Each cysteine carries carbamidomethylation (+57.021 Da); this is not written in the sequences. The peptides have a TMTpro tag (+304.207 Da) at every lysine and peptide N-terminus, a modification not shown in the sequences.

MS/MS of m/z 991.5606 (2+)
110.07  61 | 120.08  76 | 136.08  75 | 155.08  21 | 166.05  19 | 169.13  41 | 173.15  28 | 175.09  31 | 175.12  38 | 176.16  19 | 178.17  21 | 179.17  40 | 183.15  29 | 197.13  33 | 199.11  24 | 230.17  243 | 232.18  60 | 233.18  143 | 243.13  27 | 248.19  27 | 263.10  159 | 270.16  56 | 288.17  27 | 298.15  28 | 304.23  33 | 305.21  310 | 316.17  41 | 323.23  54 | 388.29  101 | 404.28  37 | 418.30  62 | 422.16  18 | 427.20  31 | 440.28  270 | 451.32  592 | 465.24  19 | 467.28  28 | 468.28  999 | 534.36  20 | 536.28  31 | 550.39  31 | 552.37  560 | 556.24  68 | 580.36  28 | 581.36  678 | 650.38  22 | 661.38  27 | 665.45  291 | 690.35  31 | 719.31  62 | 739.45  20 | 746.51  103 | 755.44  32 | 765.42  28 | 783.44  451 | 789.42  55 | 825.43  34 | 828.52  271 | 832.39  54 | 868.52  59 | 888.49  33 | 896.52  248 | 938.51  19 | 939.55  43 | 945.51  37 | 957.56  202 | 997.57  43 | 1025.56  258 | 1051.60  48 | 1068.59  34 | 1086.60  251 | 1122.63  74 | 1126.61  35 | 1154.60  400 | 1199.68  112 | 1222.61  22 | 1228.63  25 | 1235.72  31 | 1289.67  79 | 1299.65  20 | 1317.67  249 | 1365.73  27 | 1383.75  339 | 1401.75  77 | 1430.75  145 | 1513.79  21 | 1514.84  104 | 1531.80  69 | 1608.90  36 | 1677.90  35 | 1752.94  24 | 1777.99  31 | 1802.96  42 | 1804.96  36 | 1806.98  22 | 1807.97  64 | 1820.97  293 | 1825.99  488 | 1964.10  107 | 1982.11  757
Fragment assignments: 136.08 = imm. Y, 243.13 = int(IE), 288.17 = int(LW[+15.9949]-CO), 305.21 = intact tag, 316.17 = int(LW[+15.9949]), 422.16 = int(EEY), 440.28 = a1, 451.32 = y1, 468.28 = b1, 534.36 = y2-H2O, 552.37 = y2, 581.36 = b2, 665.45 = y3, 755.44 = a3, 765.42 = b3-H2O, 783.44 = b3, 828.52 = y4, 868.52 = a4, 896.52 = b4, 939.55 = y5-H2O, 957.56 = y5, 997.57 = a5, 1025.56 = b5, 1068.59 = y6-H2O, 1086.60 = y6, 1126.61 = a6, 1154.60 = b6, 1199.68 = y7, 1289.67 = a7, 1299.65 = b7-H2O, 1317.67 = b7, 1383.75 = y8-H2O, 1401.75 = y8, 1430.75 = b8, 1513.79 = b9-H2O, 1514.84 = y9, 1531.80 = b9, 1982.11 = prec
Peptide call: YLW[+15.9949]IEEYLTK [highly likely]
Chemical formula: C83[13C]14H146N14[15N]4O25
Mass error: +0.4 ppm
Matched intensity: 69%
Cleavages seen: 9 of 9
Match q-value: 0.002
Taxon: Python bivittatus
Stretches of unproven order: none

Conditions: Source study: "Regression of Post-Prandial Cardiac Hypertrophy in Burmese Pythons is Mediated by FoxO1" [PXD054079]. The specimen is from Python bivittatus. Sample details: material: heart ventricle tissue; mixed: pooled feeding timepoints (TMT multiplex). Digestion: trypsin. Instrument = Q Exactive HF-X. Where isotope peaks gave a fragment's charge, it was converted to its singly charged m/z.